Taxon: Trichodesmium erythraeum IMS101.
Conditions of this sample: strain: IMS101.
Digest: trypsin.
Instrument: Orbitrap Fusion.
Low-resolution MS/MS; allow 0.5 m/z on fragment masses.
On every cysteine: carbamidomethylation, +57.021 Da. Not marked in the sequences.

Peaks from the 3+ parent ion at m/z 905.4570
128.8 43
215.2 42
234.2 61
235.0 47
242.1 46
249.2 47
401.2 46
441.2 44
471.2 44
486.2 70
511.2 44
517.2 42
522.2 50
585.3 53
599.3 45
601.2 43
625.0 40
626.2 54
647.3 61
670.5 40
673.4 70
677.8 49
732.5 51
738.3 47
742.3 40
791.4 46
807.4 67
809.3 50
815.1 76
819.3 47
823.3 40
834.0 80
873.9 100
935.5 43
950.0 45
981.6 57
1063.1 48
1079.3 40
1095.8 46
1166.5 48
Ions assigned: 234.2 -> y2; 517.2 -> y14^3+; 791.4 -> b7; 1166.5 -> b10
Interpretation: KFGCQGILFDLPHEVETAPNNISK
Confidence: strong
Calculated monoisotopic mass: 2713.3534 Da; Cleavages seen: 3 of 23; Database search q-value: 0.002; Protein's organism: Trichodesmium erythraeum; Measured neutral mass: 2713.349 Da